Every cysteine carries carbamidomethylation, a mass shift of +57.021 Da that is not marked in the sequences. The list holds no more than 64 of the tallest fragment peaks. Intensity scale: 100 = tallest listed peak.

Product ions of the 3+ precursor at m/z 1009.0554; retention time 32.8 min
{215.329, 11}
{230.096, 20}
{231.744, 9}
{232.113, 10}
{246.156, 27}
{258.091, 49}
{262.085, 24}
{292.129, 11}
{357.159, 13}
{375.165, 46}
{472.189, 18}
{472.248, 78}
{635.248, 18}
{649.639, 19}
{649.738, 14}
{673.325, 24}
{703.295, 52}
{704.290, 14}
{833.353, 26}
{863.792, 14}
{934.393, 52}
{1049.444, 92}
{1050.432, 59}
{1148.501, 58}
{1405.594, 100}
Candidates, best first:
* TCPYNMEYQECGSPCVDTCSNPEAR [90%]
Modifications: only the fixed ones | Elemental formula: C120H181N35O47S5 | Intensity explained: 80% | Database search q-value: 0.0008 | Species: Salmo salar | Observed mass: 3024.144 Da | Residues whose order the peaks leave open: T1-C2, P3-S13, P14-C15, S20-N21, P22-E23, A24-R25
Fragment annotation: internal CP-CO at 230.096, y2 at 246.156, internal CP at 258.091, b2 at 262.085, internal YQ at 292.129, internal PCV at 357.159, internal PYN at 375.165, y4 at 472.248, internal PYNME at 635.248, y6 at 673.325, y12++ at 703.295, y7 at 833.353, y8 at 934.393, y9 at 1049.444, y10 at 1148.501, y12 at 1405.594

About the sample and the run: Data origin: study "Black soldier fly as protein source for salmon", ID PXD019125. Species: Salmo salar. The protease used was trypsin. MS/MS on Q Exactive, fragmentation by HCD.